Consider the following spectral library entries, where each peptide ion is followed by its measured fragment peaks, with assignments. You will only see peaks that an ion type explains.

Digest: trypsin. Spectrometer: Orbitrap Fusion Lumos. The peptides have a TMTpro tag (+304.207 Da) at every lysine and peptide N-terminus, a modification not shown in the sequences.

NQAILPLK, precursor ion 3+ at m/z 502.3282
183.149:121 = int LP-CO; 211.144:40 = int LP; 305.214:46 = intact tag; 331.232:257 = y(3)^2+; 387.774:20 = y(4)^2+; 419.257:130 = b(1);
451.320:531 = y(1); 519.321:35 = a(2); 547.315:534 = b(2); 564.403:309 = y(2); 590.357:105 = a(3); 601.327:19 = b(3)-NH3;
618.352:999 = b(3); 643.447:12 = y(3)-H2O; 661.456:694 = y(3); 703.441:95 = a(4); 731.436:499 = b(4); 774.540:83 = y(4);
844.520:86 = b(5)
Reliability: 0.99

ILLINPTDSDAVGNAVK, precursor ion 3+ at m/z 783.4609
171.112:38 = int AV; 243.108:44 = int GNA; 296.124:101 = int PTD-H2O; 305.214:50 = intact tag; 314.134:120 = int PTD; 342.178:33 = int AVGN;
390.304:48 = a(1); 401.166:51 = int PTDS; 418.298:214 = b(1); 428.178:39 = int NPTD; 451.320:663 = y(1); 516.193:276 = int PTDSD;
531.383:306 = b(2); 550.388:475 = y(2); 587.230:133 = int PTDSDA; 616.473:41 = a(3); 621.425:196 = y(3); 644.466:613 = b(3);
735.468:138 = y(4); 757.550:676 = b(4); 775.463:100 = y(5)-NH3; 792.490:503 = y(5); 843.600:64 = a(5); 871.593:999 = b(5);
891.561:95 = y(6); 1184.717:35 = b(8)
Reliability: 0.99

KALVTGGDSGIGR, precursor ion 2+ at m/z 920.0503
305.215:75 = intact tag; 402.246:91 = y(4); 489.277:999 = y(5); 675.921:96 = b(8)^2+; 719.430:73 = b(9)^2+; 737.517:206 = b(1);
804.482:109 = b(11)^2+; 808.552:93 = b(2); 819.393:111 = y(9); 911.045:252 = precursor-H2O^2+; 911.533:335 = precursor-NH3^2+; 1020.709:127 = b(4);
1102.579:233 = y(12); 1350.830:286 = b(8)
Reliability: 0.99